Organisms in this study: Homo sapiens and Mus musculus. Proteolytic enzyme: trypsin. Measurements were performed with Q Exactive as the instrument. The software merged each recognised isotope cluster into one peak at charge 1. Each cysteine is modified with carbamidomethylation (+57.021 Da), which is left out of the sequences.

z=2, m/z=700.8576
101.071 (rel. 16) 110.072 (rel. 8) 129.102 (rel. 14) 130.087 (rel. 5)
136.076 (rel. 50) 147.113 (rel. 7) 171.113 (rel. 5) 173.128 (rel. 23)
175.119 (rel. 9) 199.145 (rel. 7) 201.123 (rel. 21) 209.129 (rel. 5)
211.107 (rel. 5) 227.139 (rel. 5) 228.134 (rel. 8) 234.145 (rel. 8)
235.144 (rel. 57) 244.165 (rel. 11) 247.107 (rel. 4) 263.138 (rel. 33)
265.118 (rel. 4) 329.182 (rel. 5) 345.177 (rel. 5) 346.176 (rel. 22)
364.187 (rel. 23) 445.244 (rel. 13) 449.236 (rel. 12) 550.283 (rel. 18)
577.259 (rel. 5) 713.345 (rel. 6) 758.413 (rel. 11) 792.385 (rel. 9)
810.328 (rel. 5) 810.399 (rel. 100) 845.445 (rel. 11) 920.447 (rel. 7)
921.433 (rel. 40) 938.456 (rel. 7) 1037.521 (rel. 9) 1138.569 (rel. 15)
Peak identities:
  147.113 y_1
  234.145 y_2
  449.236 y_4
  550.283 y_5
  713.345 y_6
  810.399 y_7
  938.456 y_8
  1037.521 y_9
  1138.569 y_10
  263.138 b_2
  364.187 b_3
  129.102 y_1-18
  130.087 y_1-17
  345.177 y_3-17
  792.385 y_7-18
  920.447 y_8-18
  921.433 y_8-17
  346.176 b_3-18
  445.244 b_4-18
  235.144 a_2
  173.128 internal-VT-28
  201.123 internal-VT
  228.134 internal-VQ
  247.107 internal-YT-18
  265.118 internal-YT
  329.182 internal-TVQ
  577.259 internal-PYTSQ
  101.071 Imm-Q
  136.076 Imm-Y
Best match: YVTVQPYTSQSK 99%
Elemental formula: C63H97N15O21; Explained intensity: 87%; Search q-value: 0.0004; Precursor neutral mass: 1399.701 Da